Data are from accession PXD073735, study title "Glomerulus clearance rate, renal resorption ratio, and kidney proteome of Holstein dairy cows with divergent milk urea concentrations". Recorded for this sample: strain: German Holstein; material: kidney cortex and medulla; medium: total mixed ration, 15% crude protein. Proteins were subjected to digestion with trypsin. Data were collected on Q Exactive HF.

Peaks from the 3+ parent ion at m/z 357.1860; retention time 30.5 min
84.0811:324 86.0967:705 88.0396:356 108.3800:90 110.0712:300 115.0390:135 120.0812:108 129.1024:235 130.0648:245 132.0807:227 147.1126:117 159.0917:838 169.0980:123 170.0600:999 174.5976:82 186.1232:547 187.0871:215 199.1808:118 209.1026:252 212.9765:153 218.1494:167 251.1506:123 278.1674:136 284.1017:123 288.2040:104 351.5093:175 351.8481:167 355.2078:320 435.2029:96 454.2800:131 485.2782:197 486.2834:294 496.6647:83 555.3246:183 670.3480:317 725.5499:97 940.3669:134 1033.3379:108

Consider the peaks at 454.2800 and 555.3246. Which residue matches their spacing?
Between the peaks lies a gap of 101.0446, matching threonine (T), for which the residue mass is 101.0477.

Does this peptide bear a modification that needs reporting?
No modifications to list.

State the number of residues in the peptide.
Number of residues: 9.

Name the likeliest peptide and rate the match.
WNVDTVHAK (99%)

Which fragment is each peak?
147.1126 y1, 218.1494 y2, 355.2078 y3, 454.2800 y4, 555.3246 y5, 278.1674 y5++, 670.3480 y6, 129.1024 y1-H2O, 284.1017 b2-NH3, 351.5093 precursor-NH3+++, 84.0811 imm K-NH3, 88.0396 imm D, 110.0712 imm H, 159.0917 imm W

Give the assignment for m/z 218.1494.
mz=218.1494; ion=y2; description=the last 2 residues (AK), charge 1+

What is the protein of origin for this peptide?
Parvin alpha (PARVA, A0AAA9T4W6), residues 260 to 268.

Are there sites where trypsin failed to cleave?
No.

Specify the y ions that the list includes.
y1, y2, y3, y4, y5 and y6.